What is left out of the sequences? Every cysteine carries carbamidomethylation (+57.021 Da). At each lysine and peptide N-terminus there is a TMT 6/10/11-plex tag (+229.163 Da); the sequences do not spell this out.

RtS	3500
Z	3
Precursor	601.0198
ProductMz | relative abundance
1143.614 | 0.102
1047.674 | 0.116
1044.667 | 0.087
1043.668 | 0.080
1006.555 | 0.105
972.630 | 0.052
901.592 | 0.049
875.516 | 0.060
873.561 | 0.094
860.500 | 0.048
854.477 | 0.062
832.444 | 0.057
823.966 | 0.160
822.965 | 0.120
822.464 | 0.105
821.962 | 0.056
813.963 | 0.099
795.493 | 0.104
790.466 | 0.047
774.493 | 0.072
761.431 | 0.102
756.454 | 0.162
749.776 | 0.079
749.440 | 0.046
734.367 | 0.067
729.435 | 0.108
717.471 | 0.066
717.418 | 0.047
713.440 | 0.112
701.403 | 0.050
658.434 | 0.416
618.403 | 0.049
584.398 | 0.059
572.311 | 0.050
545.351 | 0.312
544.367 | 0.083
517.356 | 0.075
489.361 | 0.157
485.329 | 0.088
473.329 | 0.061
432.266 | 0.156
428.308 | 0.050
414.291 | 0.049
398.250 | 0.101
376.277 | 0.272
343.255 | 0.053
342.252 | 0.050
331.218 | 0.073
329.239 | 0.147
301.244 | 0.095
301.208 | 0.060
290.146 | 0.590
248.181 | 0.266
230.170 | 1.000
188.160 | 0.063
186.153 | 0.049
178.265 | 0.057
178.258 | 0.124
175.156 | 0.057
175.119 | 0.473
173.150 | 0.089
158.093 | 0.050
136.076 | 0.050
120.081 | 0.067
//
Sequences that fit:
* TTLLHMLKDDR (99%)
Mass error: +2.3 ppm
Intensity explained: 51%
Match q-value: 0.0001
Stretches of unproven order: L7-D9
Ion assignments:
175.119  y1+
290.146  y2+
875.516  y5+
1006.555  y6+
1143.614  y7+
572.311  y7++
331.218  b1+
432.266  b2+
545.351  b3+
658.434  b4+
795.493  b5+
398.250  b5++
756.454  b9++
813.963  b10++
158.093  y1-NH3+
517.356  a3+
701.403  int. LKDD
717.418  int. MLKD
230.170  cleaved tag

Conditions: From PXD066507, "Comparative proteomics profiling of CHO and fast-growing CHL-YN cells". Derived from Cricetulus griseus. Experimental condition: tmt channels: CHO-K1-IgG cells, CHL-YN-IgG cells, lung tissue (triplicates); fraction: 24. Protease: trypsin. How were the spectra acquired? On Orbitrap Fusion Lumos, using HCD.